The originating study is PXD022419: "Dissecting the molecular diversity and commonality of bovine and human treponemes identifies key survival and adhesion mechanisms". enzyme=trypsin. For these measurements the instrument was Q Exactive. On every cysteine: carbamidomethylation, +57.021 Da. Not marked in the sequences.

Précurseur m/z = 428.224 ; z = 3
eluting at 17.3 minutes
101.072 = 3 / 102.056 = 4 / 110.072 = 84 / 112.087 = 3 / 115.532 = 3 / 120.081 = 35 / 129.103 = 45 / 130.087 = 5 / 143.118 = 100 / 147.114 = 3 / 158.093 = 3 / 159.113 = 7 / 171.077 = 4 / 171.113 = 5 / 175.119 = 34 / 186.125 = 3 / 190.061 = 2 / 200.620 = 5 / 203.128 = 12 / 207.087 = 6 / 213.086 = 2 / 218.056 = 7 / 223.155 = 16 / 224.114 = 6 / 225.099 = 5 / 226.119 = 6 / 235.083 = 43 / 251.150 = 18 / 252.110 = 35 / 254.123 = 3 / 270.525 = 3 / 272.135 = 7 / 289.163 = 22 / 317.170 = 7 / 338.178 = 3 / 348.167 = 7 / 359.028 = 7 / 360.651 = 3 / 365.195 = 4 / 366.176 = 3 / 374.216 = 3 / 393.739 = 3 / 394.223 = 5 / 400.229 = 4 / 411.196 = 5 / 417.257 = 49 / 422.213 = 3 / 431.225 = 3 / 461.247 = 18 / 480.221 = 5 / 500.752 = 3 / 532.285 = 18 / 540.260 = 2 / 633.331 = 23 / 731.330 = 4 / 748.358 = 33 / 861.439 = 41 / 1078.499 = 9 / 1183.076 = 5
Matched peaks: y1 +R = 175.119, y2 +N = 289.163, y3 +K = 417.257, y4 +D = 532.285, y5 +T = 633.331, y5++ = 317.170, y6 +D = 748.358, y7 +L = 861.439, y7++ = 431.225, b2 +GL = 171.113, b4 +NH = 422.213, y1-NH3 = 158.093, y2-NH3 = 272.135, y3-NH3 = 400.229, y3-NH3++ = 200.620, y6-NH3 = 731.330, y6-NH3++ = 366.176, a2 = 143.118, internal-HL-CO = 223.155, internal-NH-CO = 224.114, internal-HL = 251.150, internal-NH = 252.110, internal-LNH = 365.195, internal-NHLD = 480.221, immonium H = 110.072, immonium R-NH3 = 112.087
Matches:
- GLNHLDTDKNR - firm
PTMs: none; Molecular formula: C52H87N19O19; Calculated mass: 1281.6426 Da; Explained intensity: 66%; Bond coverage: 8 of 10; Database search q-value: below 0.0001; Observed mass: 1281.650 Da; Residues whose order the peaks leave open: G1-L2, N3-H4